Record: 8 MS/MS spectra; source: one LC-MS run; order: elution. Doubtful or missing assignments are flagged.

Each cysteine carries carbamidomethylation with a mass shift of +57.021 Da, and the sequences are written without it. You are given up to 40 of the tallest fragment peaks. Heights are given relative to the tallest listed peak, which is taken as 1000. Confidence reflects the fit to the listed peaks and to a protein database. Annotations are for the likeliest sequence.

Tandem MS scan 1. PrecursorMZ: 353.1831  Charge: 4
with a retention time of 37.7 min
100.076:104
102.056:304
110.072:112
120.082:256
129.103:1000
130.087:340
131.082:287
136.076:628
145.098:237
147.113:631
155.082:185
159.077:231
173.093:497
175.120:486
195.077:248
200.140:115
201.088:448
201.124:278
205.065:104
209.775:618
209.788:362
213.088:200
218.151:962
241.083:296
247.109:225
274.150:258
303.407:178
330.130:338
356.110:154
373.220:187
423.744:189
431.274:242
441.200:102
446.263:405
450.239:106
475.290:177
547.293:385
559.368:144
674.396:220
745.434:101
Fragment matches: 175.120 y1+, 431.274 y3+, 559.368 y4+, 674.396 y5+, 745.434 y6+, 373.220 y6++, 423.744 y7++, 201.088 b2+, 330.130 b3+, 173.093 a2+, 102.056 imm E, 136.076 imm Y
Best hit: AEEYATADKQKR
Estimated confidence: 99%
Molecular formula: C59H96N18O22
Precursor error: +6.1 ppm
Bonds covered: 8 of 11
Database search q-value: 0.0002
Precursor neutral mass: 1408.703 Da

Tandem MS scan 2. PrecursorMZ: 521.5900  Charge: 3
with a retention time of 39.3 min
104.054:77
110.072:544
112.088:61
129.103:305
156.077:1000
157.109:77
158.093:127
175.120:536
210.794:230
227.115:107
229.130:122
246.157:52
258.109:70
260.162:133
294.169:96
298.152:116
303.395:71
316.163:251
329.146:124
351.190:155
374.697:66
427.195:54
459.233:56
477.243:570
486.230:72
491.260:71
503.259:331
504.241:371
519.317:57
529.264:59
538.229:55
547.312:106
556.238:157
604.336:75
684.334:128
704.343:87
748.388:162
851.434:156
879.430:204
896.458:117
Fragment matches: 156.077 y1+, 227.115 y2+, 298.152 y3+, 427.195 y4+, 556.238 y5+, 684.334 y6+, 294.169 b2+, 351.190 b3+, 547.312 b5+, 604.336 b6+, 748.388 b8+, 374.697 b8++, 879.430 b9+, 704.343 b14++, 538.229 y5-H2O+, 519.317 a5+, 851.434 a9+, 104.054 imm M, 110.072 imm H, 112.088 imm R-NH3
Best hit: RHGPVGSGMKEEAAH
Estimated confidence: 99%
Molecular formula: C64H103N23O21S
Precursor error: +4.0 ppm
Bonds covered: 11 of 14
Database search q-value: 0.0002
Precursor neutral mass: 1561.748 Da

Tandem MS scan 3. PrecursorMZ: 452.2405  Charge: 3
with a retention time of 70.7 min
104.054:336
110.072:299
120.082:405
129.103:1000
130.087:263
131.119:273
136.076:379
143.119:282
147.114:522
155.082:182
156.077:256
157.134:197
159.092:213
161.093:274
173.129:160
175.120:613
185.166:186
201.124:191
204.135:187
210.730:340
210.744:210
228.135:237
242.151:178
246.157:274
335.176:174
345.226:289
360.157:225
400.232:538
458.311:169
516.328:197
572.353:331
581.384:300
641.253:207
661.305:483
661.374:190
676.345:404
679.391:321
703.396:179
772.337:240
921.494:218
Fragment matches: 175.120 y1+, 703.396 y5+, 921.494 b8+, 104.054 imm M
Best hit: DPREGPLRMQR
Estimated confidence: 40%
Also possible: TSLMNQYVNKR with an M+1 precursor (25%)
Precursor neutral mass: 1353.700 Da

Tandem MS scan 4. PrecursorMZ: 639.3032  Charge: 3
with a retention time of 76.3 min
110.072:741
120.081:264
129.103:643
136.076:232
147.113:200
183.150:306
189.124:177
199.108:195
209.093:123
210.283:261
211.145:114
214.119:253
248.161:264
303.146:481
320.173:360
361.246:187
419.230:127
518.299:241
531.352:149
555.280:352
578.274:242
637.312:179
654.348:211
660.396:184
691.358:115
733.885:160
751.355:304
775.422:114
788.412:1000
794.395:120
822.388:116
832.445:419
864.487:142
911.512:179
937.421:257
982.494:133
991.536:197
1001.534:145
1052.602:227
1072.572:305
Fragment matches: 147.113 y1+, 248.161 y2+, 361.246 y3+, 531.352 y5+, 660.396 y6+, 775.422 y7+, 832.445 y8+, 320.173 b2+, 637.312 b5+, 751.355 b6+, 822.388 b7+, 937.421 b8+, 129.103 y1-H2O+, 303.146 b2-NH3+, 794.395 a7+, 136.076 imm Y
Best hit: YRPGYNADM[+15.9949]GDEGLLTK
Estimated confidence: 99%
Molecular formula: C82H126N22O29S
Precursor error: +5.0 ppm
Bonds covered: 12 of 16
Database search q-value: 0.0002
Precursor neutral mass: 1914.888 Da
Probable co-eluting peptide: VNVHGGAVSIGHPIGMSGAR (3+), giving 214.119 b2+, 578.274 y6+, 691.358 y7+, 788.412 y8+, 982.494 y10+, 991.536 b11+

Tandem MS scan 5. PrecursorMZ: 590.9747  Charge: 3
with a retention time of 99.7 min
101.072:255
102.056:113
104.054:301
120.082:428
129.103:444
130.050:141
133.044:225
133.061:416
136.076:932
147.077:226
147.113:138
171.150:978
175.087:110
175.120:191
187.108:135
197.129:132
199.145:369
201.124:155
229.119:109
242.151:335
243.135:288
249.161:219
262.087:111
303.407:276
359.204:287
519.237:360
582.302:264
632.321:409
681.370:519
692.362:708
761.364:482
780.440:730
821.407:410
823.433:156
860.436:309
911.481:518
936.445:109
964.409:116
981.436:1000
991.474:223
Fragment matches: 175.120 y1+, 359.204 y3+, 519.237 y4+, 632.321 y5+, 761.364 y6+, 860.436 y7+, 991.474 y8+, 582.302 b5+, 681.370 b6+, 780.440 b7+, 911.481 b8+, 102.056 imm E, 104.054 imm M, 133.044 imm C(cam)
Best hit: NVRPDVVMVELCPSR
Estimated confidence: 99%
Molecular formula: C74H127N23O23S2
Precursor error: +6.0 ppm
Bonds covered: 9 of 14
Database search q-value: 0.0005
Precursor neutral mass: 1769.902 Da

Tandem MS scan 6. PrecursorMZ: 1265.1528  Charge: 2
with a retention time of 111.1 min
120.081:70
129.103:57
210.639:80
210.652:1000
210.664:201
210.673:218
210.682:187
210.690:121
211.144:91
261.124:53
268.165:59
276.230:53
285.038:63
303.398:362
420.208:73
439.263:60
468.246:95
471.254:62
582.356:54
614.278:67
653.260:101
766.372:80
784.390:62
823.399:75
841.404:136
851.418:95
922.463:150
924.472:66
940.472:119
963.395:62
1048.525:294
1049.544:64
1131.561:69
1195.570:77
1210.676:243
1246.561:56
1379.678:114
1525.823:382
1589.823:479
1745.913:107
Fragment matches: 420.208 y4+, 1048.525 y10+, 1195.570 y11+, 1379.678 y13+, 1589.823 y15+, 1745.913 y17+, 614.278 b7+, 784.390 b9+, 841.404 b10+, 940.472 b11+, 129.103 y1-H2O+, 1131.561 y11-CH4SO+, 1525.823 y15-CH4SO+, 766.372 b9-H2O+, 823.399 b10-H2O+, 922.463 b11-H2O+
Best hit: GAAEGLDGLGVPIIAM[+15.9949]PSTTNKGESK
Estimated confidence: 90%
Molecular formula: C107H181N29O39S
Precursor error: +4.7 ppm
Bonds covered: 8 of 25
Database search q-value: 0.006
Precursor neutral mass: 2528.291 Da

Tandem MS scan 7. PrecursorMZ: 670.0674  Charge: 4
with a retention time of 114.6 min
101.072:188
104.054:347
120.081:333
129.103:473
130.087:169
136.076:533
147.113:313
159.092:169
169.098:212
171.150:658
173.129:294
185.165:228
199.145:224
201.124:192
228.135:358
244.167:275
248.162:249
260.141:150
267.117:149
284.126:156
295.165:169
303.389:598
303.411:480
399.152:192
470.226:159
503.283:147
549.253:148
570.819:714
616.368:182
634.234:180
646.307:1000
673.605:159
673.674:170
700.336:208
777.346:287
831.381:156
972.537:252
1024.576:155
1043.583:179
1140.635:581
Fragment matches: 147.113 y1+, 248.162 y2+, 549.253 y5+, 646.307 y6+, 777.346 y7+, 634.234 b5+, 129.103 y1-H2O+, 130.087 y1-NH3+, 260.141 a2+, 284.126 internal-PGE, 399.152 internal-PGED, 470.226 internal-PDKE, 700.336 internal-PDKEMV, 101.072 imm Q, 104.054 imm M, 159.092 imm W
Best hit: TWDCAVQVQIPDKEMVMPGEDTK
Estimated confidence: 90%
Molecular formula: C114H181N29O39S3
Precursor error: +6.4 ppm
Bonds covered: 6 of 22
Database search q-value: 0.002
Precursor neutral mass: 2676.240 Da

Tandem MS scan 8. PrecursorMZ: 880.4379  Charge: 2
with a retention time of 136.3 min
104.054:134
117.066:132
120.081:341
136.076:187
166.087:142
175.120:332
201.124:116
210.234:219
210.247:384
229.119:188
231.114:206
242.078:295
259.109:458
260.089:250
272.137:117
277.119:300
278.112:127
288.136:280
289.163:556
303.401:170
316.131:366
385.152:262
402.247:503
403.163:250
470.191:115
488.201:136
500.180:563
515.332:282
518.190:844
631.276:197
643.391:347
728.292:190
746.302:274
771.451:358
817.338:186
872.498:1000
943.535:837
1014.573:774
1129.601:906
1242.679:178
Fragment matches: 1014.573 y7+, 1129.601 y8+, 1242.679 y9+, 403.163 b3+, 518.190 b4+, 631.276 b5+, 746.302 b6+, 385.152 b3-H2O+, 500.180 b4-H2O+, 728.292 b6-H2O+, 120.081 imm F, 136.076 imm Y
Best hit: ELCDLDFKRCLYK
Estimated confidence: 35%
Precursor neutral mass: 1758.861 Da

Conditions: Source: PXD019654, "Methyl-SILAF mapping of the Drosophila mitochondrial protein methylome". The sample was sourced from Drosophila melanogaster. The proteins were cleaved with trypsin. Precursors were fragmented using HCD.